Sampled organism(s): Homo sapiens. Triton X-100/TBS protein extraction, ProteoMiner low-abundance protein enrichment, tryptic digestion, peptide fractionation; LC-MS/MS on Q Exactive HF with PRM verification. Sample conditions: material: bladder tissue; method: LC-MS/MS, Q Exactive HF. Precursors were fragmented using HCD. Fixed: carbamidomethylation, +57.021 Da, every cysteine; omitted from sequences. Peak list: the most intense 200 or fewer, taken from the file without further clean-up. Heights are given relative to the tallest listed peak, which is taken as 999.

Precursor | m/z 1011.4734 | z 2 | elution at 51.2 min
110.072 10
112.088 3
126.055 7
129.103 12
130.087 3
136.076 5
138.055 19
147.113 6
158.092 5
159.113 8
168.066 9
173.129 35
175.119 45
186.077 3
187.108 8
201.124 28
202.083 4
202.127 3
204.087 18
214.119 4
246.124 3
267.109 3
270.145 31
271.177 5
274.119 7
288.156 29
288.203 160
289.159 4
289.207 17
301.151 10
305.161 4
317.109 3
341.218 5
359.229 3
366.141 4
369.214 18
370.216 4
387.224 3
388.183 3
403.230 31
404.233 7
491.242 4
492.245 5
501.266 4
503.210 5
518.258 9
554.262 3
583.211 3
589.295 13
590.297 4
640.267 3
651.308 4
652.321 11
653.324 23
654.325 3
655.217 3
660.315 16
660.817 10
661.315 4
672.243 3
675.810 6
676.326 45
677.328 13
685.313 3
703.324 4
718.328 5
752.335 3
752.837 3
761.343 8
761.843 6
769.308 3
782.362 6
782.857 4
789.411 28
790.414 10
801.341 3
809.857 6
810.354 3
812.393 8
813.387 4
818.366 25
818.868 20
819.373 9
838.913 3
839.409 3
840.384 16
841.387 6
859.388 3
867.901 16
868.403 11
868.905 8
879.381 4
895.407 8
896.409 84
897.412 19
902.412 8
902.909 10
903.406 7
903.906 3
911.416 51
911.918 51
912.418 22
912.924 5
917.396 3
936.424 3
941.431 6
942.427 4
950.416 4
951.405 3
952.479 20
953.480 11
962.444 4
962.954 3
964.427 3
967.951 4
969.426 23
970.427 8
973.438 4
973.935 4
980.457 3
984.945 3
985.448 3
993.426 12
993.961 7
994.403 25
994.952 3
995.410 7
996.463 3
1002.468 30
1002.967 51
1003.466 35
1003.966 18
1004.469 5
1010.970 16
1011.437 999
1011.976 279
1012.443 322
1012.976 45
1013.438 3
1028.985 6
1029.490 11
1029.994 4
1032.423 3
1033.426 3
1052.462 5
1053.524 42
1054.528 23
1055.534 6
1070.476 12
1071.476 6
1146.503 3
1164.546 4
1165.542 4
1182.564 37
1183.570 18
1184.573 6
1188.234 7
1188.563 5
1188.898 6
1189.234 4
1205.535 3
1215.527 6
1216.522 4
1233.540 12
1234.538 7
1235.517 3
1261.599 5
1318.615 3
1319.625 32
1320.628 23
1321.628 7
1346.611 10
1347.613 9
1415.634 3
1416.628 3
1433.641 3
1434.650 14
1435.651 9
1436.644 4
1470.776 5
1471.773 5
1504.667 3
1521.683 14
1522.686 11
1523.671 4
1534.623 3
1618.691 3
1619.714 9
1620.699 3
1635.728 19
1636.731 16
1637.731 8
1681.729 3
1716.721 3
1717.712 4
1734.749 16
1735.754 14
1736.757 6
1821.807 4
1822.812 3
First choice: SISVNSDHETYLSADDLR
Certainty: high, 99%
PTMs: none | Chemical formula: C84H132N24O34 | Precursor error: -0.8 ppm | Intensity explained: 42% | Cleavages seen: 17 of 17 | Protein: Serine/threonine-protein phosphatase 2A 55 kDa regulatory subunit B delta isoform (PPP2R2D, Q66LE6) | Neutral mass: 2020.932 Da
Fragment ions:
| m/z | ion |
|---|---|
| 110.07 | imm. H |
| 112.09 | imm. R-NH3 |
| 136.08 | imm. Y |
| 158.09 | y1-NH3 |
| 159.11 | internal SV-CO |
| 173.13 | a2 |
| 175.12 | y1 |
| 187.11 | internal SV |
| 201.12 | b2 |
| 202.08 | internal NS |
| 202.13 | b2 isotope |
| 214.12 | internal VN |
| 267.11 | internal HE |
| 270.15 | b3-H2O |
| 271.18 | y2-NH3 |
| 288.16 | b3 |
| 288.20 | y2 |
| 289.16 | b3 isotope |
| 289.21 | y2 isotope |
| 301.15 | internal SVN |
| 317.11 | internal NSD |
| 359.23 | a4 |
| 369.21 | b4-H2O |
| 370.22 | b4-H2O isotope |
| 387.22 | b4 |
| 388.18 | internal SVNS |
| 403.23 | y3 |
| 404.23 | y3 isotope |
| 501.27 | b5 |
| 518.26 | y4 |
| 589.30 | y5 |
| 590.30 | y5 isotope |
| 651.31 | y11-H2O 2+ |
| 660.32 | y11 2+ |
| 660.82 | y11 2+ isotope |
| 661.32 | y11 2+ 2nd isotope |
| 676.33 | y6 |
| 677.33 | y6 isotope |
| 685.31 | b7-H2O |
| 703.32 | b7 |
| 752.34 | y13-H2O 2+ |
| 752.84 | y13-H2O 2+ isotope |
| 761.34 | y13 2+ |
| 761.84 | y13 2+ isotope |
| 789.41 | y7 |
| 790.41 | y7 isotope |
| 809.86 | y14-NH3 2+ |
| 810.35 | y14-NH3 2+ isotope |
| 812.39 | a8 |
| 818.37 | y14 2+ |
| 818.87 | y14 2+ isotope |
| 819.37 | y14 2+ 2nd isotope |
| 840.38 | b8 |
| 841.39 | b8 isotope |
| 859.39 | y15-NH3 2+ |
| 867.90 | y15 2+ |
| 868.40 | y15 2+ isotope |
| 868.91 | y15 2+ 2nd isotope |
| 902.41 | y16-H2O 2+ |
| 902.91 | y16-NH3 2+ |
| 903.41 | y16-NH3 2+ isotope |
| 903.91 | y16-NH3 2+ 2nd isotope |
| 911.42 | y16 2+ |
| 911.92 | y16 2+ isotope |
| 912.42 | y16 2+ 2nd isotope |
| 912.92 | y16 2+ 3rd isotope |
| 941.43 | a9 |
| 942.43 | a9 isotope |
| 952.48 | y8 |
| 953.48 | y8 isotope |
| 967.95 | y17 2+ |
| 969.43 | b9 |
| 970.43 | b9 isotope |
| 1002.47 | parent-H2O 2+ |
| 1002.97 | parent-NH3 2+ |
| 1003.47 | parent-NH3 2+ isotope |
| 1003.97 | parent-NH3 2+ 2nd isotope |
| 1004.47 | parent-NH3 2+ 3rd isotope |
| 1052.46 | b10-H2O |
| 1053.52 | y9 |
| 1054.53 | y9 isotope |
| 1055.53 | y9 2nd isotope |
| 1070.48 | b10 |
| 1071.48 | b10 isotope |
| 1164.55 | y10-H2O |
| 1165.54 | y10-H2O isotope |
| 1182.56 | y10 |
| 1183.57 | y10 isotope |
| 1184.57 | y10 2nd isotope |
| 1215.53 | b11-H2O |
| 1216.52 | b11-H2O isotope |
| 1233.54 | b11 |
| 1234.54 | b11 isotope |
| 1319.63 | y11 |
| 1320.63 | y11 isotope |
| 1321.63 | y11 2nd isotope |
| 1346.61 | b12 |
| 1347.61 | b12 isotope |
| 1415.63 | b13-H2O |
| 1416.63 | b13-H2O isotope |
| 1434.65 | y12 |
| 1435.65 | y12 isotope |
| 1436.64 | y12 2nd isotope |
| 1521.68 | y13 |
| 1522.69 | y13 isotope |
| 1618.69 | y14-NH3 |
| 1619.71 | b15 |
| 1635.73 | y14 |
| 1636.73 | y14 isotope |
| 1637.73 | y14 2nd isotope |
| 1717.71 | b16-NH3 |
| 1734.75 | b16 |
| 1735.75 | b16 isotope |
| 1736.76 | b16 2nd isotope |